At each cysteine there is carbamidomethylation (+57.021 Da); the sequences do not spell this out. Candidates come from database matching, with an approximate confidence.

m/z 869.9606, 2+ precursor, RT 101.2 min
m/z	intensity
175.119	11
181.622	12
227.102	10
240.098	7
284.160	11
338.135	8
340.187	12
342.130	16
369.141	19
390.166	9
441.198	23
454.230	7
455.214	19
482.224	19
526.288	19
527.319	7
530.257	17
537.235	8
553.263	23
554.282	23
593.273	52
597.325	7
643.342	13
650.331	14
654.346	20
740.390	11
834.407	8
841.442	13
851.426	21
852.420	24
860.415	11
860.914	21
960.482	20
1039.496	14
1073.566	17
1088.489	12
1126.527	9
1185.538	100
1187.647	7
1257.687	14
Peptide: (-17.03)-QQEIALITEHLMTTK
Est. probability: 0.90
Modifications: cyclisation to pyroglutamate on the N-terminus; Matched intensity: 18%; Observed mass: 1737.907 Da
Ions assigned: b2 = 240.098; b3 = 369.141; a4 = 454.230; b4 = 482.224; b5 = 553.263; y8 = 960.482; y9 = 1073.566; y11 = 1257.687

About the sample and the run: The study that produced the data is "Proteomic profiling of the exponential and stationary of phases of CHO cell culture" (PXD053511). Species: Cricetulus griseus. Sample details: strain: CHO-K1GS (non-antibody producing); material: cell pellet; medium: CD FortiCHO with 4 mM L-glutamine; treatment: cycloheximide before harvest; dose: 100 µg/ml for 5 min; time: 96 h (exponential phase). The protease here was trypsin. Run on Orbitrap Eclipse, fragmented with HCD.